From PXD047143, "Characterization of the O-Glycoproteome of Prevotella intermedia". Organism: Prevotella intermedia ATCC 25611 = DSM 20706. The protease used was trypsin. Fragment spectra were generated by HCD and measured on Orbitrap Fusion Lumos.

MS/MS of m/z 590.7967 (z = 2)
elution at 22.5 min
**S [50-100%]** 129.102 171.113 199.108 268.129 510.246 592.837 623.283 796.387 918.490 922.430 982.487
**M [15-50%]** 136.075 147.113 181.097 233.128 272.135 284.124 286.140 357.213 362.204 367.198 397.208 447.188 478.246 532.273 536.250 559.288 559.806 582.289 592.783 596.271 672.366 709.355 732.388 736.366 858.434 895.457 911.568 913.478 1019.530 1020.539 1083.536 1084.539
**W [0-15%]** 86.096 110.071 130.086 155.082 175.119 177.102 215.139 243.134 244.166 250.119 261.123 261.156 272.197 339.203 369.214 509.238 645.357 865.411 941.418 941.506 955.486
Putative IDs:
1) PTSVSLSM(ox)TNK (0.99)
Formula: C48H85N13O19S; Calculated mass: 1179.5805 Da; Share of listed intensity explained: 50%; Backbone bonds with an ion: 10 of 10; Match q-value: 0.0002; Neutral mass: 1179.579 Da; Residues whose order the peaks leave open: none
Fragment assignments:
- 86.096: imm(L/I)
- 129.102: y1-H2O
- 130.086: y1-NH3
- 147.113: y1
- 171.113: a2
- 181.097: b2-H2O
- 199.108: b2
- 261.156: y2
- 268.129: b3-H2O
- 286.140: b3
- 362.204: y3
- 367.198: b4-H2O
- 509.238: y4
- 532.273: y5-CH4SO
- 582.289: precursor-NH3²⁺
- 596.271: y5
- 645.357: y6-CH4SO
- 709.355: y6
- 732.388: y7-CH4SO
- 796.387: y7
- 895.457: y8
- 918.490: y9-CH4SO
- 982.487: y9
- 1083.536: y10
- 1084.539: y10+i